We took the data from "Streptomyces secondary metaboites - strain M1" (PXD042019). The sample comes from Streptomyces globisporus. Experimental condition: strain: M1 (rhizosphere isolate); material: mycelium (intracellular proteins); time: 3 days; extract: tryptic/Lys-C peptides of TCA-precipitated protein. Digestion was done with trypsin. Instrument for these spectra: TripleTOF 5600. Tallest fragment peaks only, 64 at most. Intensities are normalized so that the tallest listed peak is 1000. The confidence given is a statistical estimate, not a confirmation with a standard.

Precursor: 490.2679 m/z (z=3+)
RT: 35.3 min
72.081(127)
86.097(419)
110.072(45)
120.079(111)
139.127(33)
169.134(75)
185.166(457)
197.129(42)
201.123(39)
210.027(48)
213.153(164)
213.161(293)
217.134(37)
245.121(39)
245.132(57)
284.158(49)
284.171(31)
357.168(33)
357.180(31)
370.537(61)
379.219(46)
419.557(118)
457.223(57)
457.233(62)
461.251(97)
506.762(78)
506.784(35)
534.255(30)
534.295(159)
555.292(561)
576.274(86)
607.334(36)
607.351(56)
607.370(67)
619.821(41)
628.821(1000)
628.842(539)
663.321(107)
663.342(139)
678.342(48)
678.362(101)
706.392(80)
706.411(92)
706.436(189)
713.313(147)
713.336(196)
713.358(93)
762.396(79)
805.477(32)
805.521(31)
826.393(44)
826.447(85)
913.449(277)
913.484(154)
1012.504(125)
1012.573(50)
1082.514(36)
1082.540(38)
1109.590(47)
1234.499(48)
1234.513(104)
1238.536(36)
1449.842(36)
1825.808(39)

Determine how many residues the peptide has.
Residues: 13.

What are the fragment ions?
[(461.25, "y4"), (576.27, "y5 +D"), (713.34, "y6 +H"), (357.17, "y6^2+"), (913.45, "y8 +SI"), (457.22, "y8^2+"), (1012.50, "y9 +V"), (506.76, "y9^2+"), (1109.59, "y10 +P"), (555.29, "y10^2+"), (628.82, "y11^2+ +F"), (678.36, "y12^2+ +V"), (213.16, "b2 +IV"), (245.12, "y2-NH3"), (619.82, "y11-H2O^2+"), (185.17, "a2"), (169.13, "internal-PV-CO"), (197.13, "internal-PV"), (201.12, "internal-SI"), (284.16, "internal-PVS"), (72.08, "imm. V"), (86.10, "imm. L/I"), (110.07, "imm. H"), (120.08, "imm. F")]

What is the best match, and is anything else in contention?
- IVFPVSIHDAQSR - 99%

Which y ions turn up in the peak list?
y4, y5, y6, y8, y9, y10, y11 and y12.

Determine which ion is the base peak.
The annotation at m/z 628.821 is y11^2+, which stands for the last 11 residues (FPVSIHDAQSR), charge 2+.

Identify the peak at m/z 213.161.
m/z 213.161 is assigned as b2, that is, the first 2 residues (IV), charge 1+.

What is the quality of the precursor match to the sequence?
That is an error of -1.0 ppm, since the calculated m/z is 490.2684.